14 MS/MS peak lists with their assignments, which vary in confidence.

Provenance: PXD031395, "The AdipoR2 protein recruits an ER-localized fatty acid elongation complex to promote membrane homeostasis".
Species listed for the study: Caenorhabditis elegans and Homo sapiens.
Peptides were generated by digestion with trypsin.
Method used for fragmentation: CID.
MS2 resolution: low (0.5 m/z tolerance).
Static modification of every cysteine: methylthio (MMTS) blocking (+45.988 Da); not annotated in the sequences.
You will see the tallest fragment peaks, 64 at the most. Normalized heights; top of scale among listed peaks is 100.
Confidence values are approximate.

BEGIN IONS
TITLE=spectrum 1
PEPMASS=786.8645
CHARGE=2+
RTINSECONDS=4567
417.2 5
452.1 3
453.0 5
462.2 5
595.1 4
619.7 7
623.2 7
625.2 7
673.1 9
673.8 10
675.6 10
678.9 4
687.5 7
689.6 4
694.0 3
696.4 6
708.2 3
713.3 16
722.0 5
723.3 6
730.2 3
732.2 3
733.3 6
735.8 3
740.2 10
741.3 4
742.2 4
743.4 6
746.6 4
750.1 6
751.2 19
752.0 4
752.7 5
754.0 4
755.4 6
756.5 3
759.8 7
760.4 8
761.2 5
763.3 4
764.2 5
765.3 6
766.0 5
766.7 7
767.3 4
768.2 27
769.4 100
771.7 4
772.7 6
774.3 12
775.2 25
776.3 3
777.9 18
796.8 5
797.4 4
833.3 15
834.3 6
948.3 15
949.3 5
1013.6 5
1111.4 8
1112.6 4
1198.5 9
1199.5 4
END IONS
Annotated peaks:
417.2 → y3
623.2 → y5
833.3 → y7
948.3 → y8
1111.4 → y9
1198.5 → y10
673.8 → y11(2+)
462.2 → b5
625.2 → b6
740.2 → b7
777.9 → prec-H2O(2+)
741.3 → b7 isotope
834.3 → y7 isotope
949.3 → y8 isotope
1199.5 → y10 isotope
Top candidate: GAVFSYDPIGCIER
Posterior probability: 99%
Alternative assignments: -
Modified residues: only the fixed ones; Chemical formula: C69H105N17O21S2; Calculated monoisotopic mass: 1571.7112 Da; Precursor mass error: +2.0 ppm; Measured neutral mass: 1571.714 Da

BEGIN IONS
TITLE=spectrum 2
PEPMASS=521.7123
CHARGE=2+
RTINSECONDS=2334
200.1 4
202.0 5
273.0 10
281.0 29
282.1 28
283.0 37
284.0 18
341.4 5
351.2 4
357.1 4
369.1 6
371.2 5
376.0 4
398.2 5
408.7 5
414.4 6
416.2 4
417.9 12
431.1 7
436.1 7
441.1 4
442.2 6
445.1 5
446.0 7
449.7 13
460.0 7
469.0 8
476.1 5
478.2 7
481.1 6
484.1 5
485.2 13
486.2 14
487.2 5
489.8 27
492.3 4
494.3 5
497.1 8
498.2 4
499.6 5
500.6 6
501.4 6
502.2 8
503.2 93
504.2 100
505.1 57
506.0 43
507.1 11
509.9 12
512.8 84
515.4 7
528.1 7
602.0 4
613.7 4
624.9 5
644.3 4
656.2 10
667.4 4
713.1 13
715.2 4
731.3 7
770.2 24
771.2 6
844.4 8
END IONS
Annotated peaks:
528.1 → y4
656.2 → y6
713.1 → y7
770.2 → y8
449.7 → y10(2+)
202.0 → b3
273.0 → b4
369.1 → b6-H2O
497.1 → b8-H2O
512.8 → prec-H2O(2+)
771.2 → y8 isotope
Top candidate: SGGAGGGACGFR
Posterior probability: 98%
Alternative assignments: -
Modified residues: only the fixed ones; Chemical formula: C40H63N15O14S2; Calculated monoisotopic mass: 1041.4120 Da; Precursor mass error: -1.9 ppm; Measured neutral mass: 1041.410 Da

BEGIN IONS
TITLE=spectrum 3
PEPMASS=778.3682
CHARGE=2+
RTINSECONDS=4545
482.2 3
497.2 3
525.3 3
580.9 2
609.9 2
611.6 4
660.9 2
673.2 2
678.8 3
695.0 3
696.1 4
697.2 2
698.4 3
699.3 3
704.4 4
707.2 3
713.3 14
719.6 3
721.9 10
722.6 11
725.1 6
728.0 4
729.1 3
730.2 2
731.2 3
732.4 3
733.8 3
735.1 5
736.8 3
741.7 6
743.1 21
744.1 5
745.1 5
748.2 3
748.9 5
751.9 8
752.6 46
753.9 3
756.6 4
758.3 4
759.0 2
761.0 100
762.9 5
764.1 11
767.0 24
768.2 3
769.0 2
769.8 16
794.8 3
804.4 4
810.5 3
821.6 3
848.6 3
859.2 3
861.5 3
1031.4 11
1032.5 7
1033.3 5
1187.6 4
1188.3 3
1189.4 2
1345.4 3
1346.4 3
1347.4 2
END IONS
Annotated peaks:
482.2 → y4
1031.4 → y9
1187.6 → y11
721.9 → y14(2+)
525.3 → b6
810.5 → b9-H2O
713.3 → y14-H2O(2+) or y14-NH3(2+)
1032.5 → y9 isotope
Top candidate: LPSAGVGDMFVCSVK
Posterior probability: 90%
Alternative assignments: -
Modified residues: only the fixed ones; Chemical formula: C67H110N16O20S3; Calculated monoisotopic mass: 1554.7244 Da; Precursor mass error: -1.7 ppm; Measured neutral mass: 1554.722 Da

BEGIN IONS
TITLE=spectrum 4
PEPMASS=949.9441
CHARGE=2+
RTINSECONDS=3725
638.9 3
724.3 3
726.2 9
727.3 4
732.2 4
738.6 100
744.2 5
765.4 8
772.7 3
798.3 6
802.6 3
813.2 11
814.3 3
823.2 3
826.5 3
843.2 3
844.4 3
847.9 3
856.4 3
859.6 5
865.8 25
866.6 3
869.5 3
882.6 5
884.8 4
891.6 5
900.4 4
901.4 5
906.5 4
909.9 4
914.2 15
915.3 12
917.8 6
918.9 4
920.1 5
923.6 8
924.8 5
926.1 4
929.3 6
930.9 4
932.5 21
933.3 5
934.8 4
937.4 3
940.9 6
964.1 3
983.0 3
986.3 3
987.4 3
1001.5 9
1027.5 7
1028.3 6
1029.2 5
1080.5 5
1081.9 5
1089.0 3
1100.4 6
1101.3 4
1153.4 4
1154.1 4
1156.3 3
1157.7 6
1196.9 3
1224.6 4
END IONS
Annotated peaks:
813.2 → y7
914.2 → y8
726.2 → y6 or b7-NH3
814.3 → y7 isotope
Top candidate: VLSIENSELTSSSEVCR
Posterior probability: 90%
Alternative assignments: -
Modified residues: only the fixed ones; Chemical formula: C76H131N21O31S2; Calculated monoisotopic mass: 1897.8761 Da; Precursor mass error: -1.3 ppm; Measured neutral mass: 1897.874 Da

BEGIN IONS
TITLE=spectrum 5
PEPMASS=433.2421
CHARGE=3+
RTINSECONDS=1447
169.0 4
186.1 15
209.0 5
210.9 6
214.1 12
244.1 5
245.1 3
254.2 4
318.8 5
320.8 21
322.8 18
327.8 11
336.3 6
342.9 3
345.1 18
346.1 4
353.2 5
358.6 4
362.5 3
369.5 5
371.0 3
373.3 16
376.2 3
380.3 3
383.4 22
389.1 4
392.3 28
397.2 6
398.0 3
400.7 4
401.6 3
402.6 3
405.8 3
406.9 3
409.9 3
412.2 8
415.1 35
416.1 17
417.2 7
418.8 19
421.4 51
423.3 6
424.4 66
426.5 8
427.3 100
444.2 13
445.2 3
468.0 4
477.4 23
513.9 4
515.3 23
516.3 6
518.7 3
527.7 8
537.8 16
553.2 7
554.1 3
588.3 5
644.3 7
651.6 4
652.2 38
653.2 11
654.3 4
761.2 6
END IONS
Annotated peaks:
244.1 → y2
345.1 → y3
444.2 → y4
515.3 → y5
644.3 → y6
322.8 → y6(2+)
373.3 → y7(2+)
254.2 → b2
353.2 → b3
424.4 → b4
553.2 → b5
327.8 → b6(2+)
392.3 → b7(2+)
477.4 → b9(2+)
527.7 → b10(2+)
383.4 → b7-H2O(2+)
418.8 → b8-H2O(2+)
427.3 → prec-H2O(3+)
445.2 → y4 isotope
516.3 → y5 isotope
554.1 → b5 isotope
Top candidate: RPVAETEAVTPK
Posterior probability: 99%
Alternative assignments: -
Modified residues: none; Chemical formula: C56H96N16O19; Calculated monoisotopic mass: 1296.7038 Da; Precursor mass error: +0.5 ppm; Measured neutral mass: 1296.704 Da

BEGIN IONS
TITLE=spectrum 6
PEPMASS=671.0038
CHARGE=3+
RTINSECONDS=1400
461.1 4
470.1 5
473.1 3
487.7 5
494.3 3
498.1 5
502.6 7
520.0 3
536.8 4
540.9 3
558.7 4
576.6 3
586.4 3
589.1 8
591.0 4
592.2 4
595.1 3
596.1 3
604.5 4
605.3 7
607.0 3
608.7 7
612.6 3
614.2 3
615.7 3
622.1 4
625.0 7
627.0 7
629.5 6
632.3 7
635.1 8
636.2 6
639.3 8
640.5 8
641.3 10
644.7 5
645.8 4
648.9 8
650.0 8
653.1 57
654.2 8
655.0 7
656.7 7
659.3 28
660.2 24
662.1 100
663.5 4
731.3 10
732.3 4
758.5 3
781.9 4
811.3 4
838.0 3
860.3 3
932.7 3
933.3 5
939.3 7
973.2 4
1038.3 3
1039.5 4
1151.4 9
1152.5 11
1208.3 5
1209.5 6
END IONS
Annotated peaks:
589.1 → y5
731.3 → y7
973.2 → y9
536.8 → y10(2+)
498.1 → b5
811.3 → b8
939.3 → b9
1152.5 → b11
641.3 → b12(2+)
732.3 → y7 isotope
Top candidate: VAQAQNQAQVNQAAQDQAK
Posterior probability: 99%
Alternative assignments: -
Modified residues: none; Chemical formula: C81H135N29O31; Calculated monoisotopic mass: 2009.9879 Da; Precursor mass error: +0.8 ppm; Measured neutral mass: 2009.990 Da

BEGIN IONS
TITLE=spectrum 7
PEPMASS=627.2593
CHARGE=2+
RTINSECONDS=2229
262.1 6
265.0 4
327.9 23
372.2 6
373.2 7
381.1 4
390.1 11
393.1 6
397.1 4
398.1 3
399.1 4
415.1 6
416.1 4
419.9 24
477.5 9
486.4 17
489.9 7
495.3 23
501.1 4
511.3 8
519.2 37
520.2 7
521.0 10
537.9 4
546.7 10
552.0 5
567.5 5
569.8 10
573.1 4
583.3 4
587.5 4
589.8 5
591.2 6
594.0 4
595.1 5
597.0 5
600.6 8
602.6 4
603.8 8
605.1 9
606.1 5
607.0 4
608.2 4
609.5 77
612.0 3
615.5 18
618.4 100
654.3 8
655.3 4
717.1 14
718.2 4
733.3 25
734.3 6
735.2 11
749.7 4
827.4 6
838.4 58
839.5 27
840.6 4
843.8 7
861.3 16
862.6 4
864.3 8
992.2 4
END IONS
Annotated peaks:
262.1 → y2
390.1 → y3
519.2 → y4
733.3 → y6
861.3 → y7
495.3 → y8(2+)
569.8 → y9(2+)
265.0 → b2
393.1 → b3
521.0 → b4
735.2 → b6
864.3 → b7
992.2 → b8
372.2 → y3-H2O
373.2 → y3-NH3
501.1 → y4-H2O
486.4 → y8-H2O(2+)
605.1 → b5-NH3
618.4 → prec-H2O(2+)
520.2 → y4 isotope
606.1 → b5-NH3 isotope
734.3 → y6 isotope
Top candidate: DCQQTLEQDK
Posterior probability: 99%
Alternative assignments: -
Modified residues: only the fixed ones; Chemical formula: C48H80N14O21S2; Calculated monoisotopic mass: 1252.5064 Da; Precursor mass error: -1.9 ppm; Measured neutral mass: 1252.504 Da

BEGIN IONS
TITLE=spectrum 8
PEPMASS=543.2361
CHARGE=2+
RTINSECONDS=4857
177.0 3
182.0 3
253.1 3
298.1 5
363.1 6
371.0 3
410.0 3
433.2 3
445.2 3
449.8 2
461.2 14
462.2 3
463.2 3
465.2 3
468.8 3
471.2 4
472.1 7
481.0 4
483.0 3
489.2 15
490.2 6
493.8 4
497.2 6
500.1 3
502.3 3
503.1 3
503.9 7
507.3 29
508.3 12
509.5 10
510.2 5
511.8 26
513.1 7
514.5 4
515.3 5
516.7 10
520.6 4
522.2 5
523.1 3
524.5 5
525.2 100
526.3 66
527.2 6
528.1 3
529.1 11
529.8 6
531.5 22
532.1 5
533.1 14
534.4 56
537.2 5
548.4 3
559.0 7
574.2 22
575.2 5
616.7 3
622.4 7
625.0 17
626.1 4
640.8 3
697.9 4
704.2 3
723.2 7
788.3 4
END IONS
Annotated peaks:
625.0 → y6
298.1 → b3
461.2 → b4
574.2 → b5
723.2 → b6
433.2 → a4
534.4 → prec-H2O(2+)
462.2 → b4 isotope
575.2 → b5 isotope
626.1 → y6 isotope
Top candidate: ALLYLCGGDD
Posterior probability: 90%
Alternative assignments: -
Modified residues: only the fixed ones; Chemical formula: C46H72N10O16S2; Calculated monoisotopic mass: 1084.4569 Da; Precursor mass error: +0.7 ppm; Measured neutral mass: 1084.458 Da

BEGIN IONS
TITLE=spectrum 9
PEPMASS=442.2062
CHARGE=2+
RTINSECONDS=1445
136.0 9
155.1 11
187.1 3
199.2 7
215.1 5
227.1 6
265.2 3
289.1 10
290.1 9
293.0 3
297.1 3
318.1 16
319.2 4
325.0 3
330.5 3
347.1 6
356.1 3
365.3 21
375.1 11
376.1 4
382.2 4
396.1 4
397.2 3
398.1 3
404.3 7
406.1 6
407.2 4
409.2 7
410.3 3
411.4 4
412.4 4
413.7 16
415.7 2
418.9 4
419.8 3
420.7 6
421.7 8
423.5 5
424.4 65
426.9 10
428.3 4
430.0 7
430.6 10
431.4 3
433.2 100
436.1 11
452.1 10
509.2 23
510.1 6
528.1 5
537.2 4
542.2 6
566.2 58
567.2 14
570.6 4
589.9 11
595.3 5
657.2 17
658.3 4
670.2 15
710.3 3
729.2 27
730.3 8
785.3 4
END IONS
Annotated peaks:
289.1 → y3
452.1 → y4
509.2 → y5
566.2 → y6
729.2 → y7
365.3 → y7(2+)
413.7 → y8(2+)
155.1 → b2
318.1 → b3
375.1 → b4
595.3 → b6
215.1 → y2-NH3
347.1 → a4
433.2 → prec-H2O(2+)
136.0 → Imm-Y
376.1 → b4 isotope
510.1 → y5 isotope
567.2 → y6 isotope
730.3 → y7 isotope
Top candidate: GPYGGYGGR
Posterior probability: 99%
Alternative assignments: -
Modified residues: none; Chemical formula: C39H54N12O12; Calculated monoisotopic mass: 882.3984 Da; Precursor mass error: -0.6 ppm; Measured neutral mass: 882.398 Da

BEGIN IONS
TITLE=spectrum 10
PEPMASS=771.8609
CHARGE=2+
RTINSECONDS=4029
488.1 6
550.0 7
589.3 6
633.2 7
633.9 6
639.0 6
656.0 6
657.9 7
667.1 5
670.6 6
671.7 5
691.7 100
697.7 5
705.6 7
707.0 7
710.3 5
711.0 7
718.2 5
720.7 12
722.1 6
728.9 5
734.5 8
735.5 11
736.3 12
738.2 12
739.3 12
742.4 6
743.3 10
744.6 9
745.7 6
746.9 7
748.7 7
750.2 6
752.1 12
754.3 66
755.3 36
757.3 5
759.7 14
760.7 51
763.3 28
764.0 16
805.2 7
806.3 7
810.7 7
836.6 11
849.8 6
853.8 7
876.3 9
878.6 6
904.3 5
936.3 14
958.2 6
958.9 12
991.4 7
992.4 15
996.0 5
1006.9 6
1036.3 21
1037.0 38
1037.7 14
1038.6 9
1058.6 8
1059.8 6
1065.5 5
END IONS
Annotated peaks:
734.5 → y6
876.3 → y8
991.4 → y9
667.1 → b5
738.2 → b6
Top candidate: YDSWDAAM[Oxidation]VDLLK
Posterior probability: 90%
Alternative assignments: -
Modified residues: oxidation on M8; Chemical formula: C69H103N15O23S; Calculated monoisotopic mass: 1541.7072 Da; Precursor mass error: +0.0 ppm; Measured neutral mass: 1541.707 Da

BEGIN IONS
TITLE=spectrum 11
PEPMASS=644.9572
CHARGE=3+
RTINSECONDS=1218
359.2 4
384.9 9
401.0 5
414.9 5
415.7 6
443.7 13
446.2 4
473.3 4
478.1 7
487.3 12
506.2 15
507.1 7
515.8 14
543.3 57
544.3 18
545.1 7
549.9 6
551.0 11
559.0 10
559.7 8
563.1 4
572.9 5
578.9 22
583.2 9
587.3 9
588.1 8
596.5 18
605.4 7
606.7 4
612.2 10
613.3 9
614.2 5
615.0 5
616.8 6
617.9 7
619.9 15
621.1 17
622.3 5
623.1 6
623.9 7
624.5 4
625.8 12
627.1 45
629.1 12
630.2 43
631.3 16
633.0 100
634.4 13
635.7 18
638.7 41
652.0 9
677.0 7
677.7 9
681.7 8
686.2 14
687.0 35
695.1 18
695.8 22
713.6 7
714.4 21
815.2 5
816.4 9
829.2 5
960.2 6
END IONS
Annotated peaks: nothing assigned
Top candidate: unknown
Measured neutral mass: 1931.850 Da

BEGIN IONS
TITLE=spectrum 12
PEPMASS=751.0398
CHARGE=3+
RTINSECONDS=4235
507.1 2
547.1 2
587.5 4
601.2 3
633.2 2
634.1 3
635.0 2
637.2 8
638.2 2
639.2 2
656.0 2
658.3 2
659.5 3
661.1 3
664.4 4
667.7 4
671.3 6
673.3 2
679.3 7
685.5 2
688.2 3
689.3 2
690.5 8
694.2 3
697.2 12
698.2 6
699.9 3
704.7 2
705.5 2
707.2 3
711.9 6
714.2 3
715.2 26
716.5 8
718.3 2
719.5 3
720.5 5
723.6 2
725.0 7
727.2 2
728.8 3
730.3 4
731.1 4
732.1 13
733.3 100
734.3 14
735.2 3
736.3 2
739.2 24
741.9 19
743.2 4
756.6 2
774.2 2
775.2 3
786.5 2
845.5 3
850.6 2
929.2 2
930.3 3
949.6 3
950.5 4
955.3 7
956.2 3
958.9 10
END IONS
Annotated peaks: nothing assigned
Top candidate: unidentified
Measured neutral mass: 2250.098 Da

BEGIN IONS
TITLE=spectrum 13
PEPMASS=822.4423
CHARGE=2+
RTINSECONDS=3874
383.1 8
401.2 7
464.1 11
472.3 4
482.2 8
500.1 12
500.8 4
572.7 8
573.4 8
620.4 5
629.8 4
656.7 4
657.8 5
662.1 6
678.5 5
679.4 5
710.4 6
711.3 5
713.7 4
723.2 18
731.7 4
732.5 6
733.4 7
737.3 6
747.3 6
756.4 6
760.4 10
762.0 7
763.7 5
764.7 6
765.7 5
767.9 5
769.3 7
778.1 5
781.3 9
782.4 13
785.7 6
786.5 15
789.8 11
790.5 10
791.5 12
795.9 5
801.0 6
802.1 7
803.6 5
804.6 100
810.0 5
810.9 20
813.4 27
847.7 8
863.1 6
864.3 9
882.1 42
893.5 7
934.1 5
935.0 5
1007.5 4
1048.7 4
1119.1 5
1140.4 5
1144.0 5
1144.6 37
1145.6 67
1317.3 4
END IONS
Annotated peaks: nothing assigned
Top candidate: unknown
Measured neutral mass: 1642.870 Da

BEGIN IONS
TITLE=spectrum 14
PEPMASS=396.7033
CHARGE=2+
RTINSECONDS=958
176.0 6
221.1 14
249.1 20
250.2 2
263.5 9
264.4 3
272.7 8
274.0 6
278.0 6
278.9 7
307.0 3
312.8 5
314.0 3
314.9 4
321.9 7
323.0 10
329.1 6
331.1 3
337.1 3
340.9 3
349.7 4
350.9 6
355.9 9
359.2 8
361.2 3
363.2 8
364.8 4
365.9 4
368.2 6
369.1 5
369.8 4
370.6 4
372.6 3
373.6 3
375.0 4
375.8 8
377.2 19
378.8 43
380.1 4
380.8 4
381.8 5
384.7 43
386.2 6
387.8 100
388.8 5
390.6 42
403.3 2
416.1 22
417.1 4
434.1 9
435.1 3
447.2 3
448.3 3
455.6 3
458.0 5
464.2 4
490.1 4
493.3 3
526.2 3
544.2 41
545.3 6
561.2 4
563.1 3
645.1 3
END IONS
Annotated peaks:
329.1 → y3
416.1 → y4
544.2 → y5
323.0 → y6(2+)
249.1 → b2
377.2 → b3
464.2 → b4
561.2 → b5
359.2 → b3-H2O
447.2 → b4-NH3
221.1 → a2
387.8 → prec-H2O(2+)
417.1 → y4 isotope
545.3 → y5 isotope
Top candidate: FTQSPGR
Posterior probability: 70%
Alternative assignments: -
Measured neutral mass: 791.392 Da